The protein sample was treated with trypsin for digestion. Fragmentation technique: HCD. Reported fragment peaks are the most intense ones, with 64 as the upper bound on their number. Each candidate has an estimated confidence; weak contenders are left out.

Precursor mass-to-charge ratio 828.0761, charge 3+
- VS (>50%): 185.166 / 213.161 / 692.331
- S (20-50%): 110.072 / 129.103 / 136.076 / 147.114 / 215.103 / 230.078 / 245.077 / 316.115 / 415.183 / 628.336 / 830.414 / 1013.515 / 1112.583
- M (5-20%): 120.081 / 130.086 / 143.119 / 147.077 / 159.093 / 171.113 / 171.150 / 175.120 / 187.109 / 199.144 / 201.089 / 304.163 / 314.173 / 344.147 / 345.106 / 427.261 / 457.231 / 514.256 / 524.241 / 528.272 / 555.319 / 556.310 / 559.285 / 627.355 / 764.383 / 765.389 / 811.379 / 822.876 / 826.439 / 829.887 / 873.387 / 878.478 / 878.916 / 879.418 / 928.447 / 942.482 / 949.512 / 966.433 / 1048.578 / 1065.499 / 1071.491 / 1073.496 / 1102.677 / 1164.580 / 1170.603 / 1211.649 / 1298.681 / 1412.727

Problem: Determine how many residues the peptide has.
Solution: 23 amino acid residues.

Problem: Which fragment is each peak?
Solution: H immonium 110.072, y1-H2O 129.103, y1-NH3 130.086, int. AV-CO 143.119, y1 147.114, int. AV 171.113, int. VV-CO 171.150, a2 185.166, int. SV 187.109, int. VV 199.144, int. EA 201.089, b2 213.161, int. VD 215.103, int. ND 230.078, int. DE 245.077, int. VVD 314.173, int. DEA 316.115, int. VDE 344.147, int. NDD 345.106, int. VDEA 415.183, b4 427.261, y4 524.241, y6-CH4SO 628.336, y6 692.331, y14 2+ 764.383, y7-CH4SO 765.389, y7-H2O 811.379, y8-CH4SO 878.478, y16 2+ 878.916, y16 2+ M+1 879.418, y17 2+ 928.447, y8 942.482, y9-CH4SO 949.512, y9 1013.515, y10-CH4SO 1048.578, y10 1112.583, y11 1211.649, y12 1298.681, y13 1412.727

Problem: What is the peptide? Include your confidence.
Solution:
* LVVDEAVNDDNSVVALHPATM[Oxidation]EK | near certain

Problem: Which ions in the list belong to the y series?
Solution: y1, y4, y6, y8, y9, y10, y11, y12, y13, y14, y16 and y17.

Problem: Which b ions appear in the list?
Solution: b2 and b4.

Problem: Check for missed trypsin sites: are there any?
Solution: It has none.